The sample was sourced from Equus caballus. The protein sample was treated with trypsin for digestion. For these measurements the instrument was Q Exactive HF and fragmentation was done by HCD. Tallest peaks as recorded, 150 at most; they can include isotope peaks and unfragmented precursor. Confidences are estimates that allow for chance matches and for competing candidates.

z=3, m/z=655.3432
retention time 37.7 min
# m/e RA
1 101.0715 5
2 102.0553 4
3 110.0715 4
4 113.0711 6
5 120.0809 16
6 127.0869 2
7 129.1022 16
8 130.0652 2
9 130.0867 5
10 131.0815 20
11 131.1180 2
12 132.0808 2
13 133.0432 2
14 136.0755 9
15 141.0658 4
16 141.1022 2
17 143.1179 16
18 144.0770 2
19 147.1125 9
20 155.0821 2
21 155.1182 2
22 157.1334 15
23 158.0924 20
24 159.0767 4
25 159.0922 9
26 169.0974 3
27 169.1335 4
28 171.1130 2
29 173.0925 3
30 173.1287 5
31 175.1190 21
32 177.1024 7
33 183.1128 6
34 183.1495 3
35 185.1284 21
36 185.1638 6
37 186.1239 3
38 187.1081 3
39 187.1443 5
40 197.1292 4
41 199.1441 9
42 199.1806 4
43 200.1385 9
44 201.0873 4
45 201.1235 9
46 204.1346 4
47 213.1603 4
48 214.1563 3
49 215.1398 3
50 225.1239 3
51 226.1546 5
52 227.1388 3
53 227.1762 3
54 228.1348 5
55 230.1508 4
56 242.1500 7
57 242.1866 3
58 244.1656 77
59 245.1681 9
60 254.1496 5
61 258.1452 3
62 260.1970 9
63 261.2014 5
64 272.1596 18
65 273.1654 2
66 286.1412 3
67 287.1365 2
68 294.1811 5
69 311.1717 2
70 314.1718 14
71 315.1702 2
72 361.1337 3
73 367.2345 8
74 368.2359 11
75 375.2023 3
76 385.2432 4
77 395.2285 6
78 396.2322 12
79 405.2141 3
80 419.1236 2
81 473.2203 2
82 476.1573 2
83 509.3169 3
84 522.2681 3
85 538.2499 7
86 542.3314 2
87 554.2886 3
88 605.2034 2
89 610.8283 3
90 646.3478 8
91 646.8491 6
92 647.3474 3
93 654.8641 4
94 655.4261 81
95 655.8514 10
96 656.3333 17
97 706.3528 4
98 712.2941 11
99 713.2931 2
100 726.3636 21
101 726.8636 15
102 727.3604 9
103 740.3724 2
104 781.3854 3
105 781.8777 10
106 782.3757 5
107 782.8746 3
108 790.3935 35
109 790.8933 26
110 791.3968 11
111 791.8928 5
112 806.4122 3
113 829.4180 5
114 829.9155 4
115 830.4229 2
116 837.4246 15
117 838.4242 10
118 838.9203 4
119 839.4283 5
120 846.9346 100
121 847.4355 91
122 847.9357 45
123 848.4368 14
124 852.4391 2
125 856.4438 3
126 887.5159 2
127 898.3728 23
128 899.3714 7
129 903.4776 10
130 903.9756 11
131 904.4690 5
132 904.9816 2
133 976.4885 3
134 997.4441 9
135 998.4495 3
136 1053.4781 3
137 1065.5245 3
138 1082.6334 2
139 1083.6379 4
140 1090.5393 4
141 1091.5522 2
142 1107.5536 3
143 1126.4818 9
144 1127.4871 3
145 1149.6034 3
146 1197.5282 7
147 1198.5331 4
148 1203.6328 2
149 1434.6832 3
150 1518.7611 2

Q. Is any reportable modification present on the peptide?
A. Yes, it bears carbamidomethylation on the N-terminus and carbamidomethylation on C5.

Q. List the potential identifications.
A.
* (+57.02)-TILQC(+57.02)ALNRPAFFAER (fairly high)

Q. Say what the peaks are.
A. 175.1190 [y1], 375.2023 [y3], 522.2681 [y4], 740.3724 [y6], 837.4246 [y7], 554.2886 [y9(2+)], 610.8283 [y10(2+)], 646.3478 [y11(2+)], 726.3636 [y12(2+)], 790.3935 [y13(2+)], 846.9346 [y14(2+)], 903.4776 [y15(2+)], 159.0767 [b1], 272.1596 [b2], 385.2432 [b3], 158.0924 [y1-NH3], 287.1365 [y2-NH3], 1090.5393 [y9-NH3], 1203.6328 [y10-NH3], 1434.6832 [y12-NH3], 781.3854 [y13-H2O(2+)], 781.8777 [y13-NH3(2+)], 254.1496 [b2-H2O], 367.2345 [b3-H2O], 131.0815 [a1], 244.1656 [a2], 141.1022 [internal-PA-CO], 157.1334 [internal-AL-CO], 169.0974 [internal-PA], 173.0925 [internal-AE-CO], 185.1284 [internal-AL], 199.1806 [internal-IL-CO], 200.1385 [internal-LN-CO], 201.0873 [internal-AE], 214.1563 [internal-LQ-CO], 227.1762 [internal-IL], 228.1348 [internal-LN], 242.1500 [internal-LQ], 473.2203 [internal-LQC(+57.02)A], 101.0715 [Imm-Q], 102.0553 [Imm-E], 120.0809 [Imm-F], 133.0432 [Imm-C(cam)], 245.1681 [a2+i], 273.1654 [b2+i], 646.8491 [y11(2+)+i], 647.3474 [y11(2+)+2i], 726.8636 [y12(2+)+i], 727.3604 [y12(2+)+2i], 782.3757 [y13-NH3(2+)+i], 782.8746 [y13-NH3(2+)+2i], 790.8933 [y13(2+)+i], 791.3968 [y13(2+)+2i], 791.8928 [y13(2+)+3i], 838.4242 [y7+i], 839.4283 [y7+2i], 847.4355 [y14(2+)+i], 847.9357 [y14(2+)+2i], 848.4368 [y14(2+)+3i], 903.9756 [y15(2+)+i], 1091.5522 [y9-NH3+i]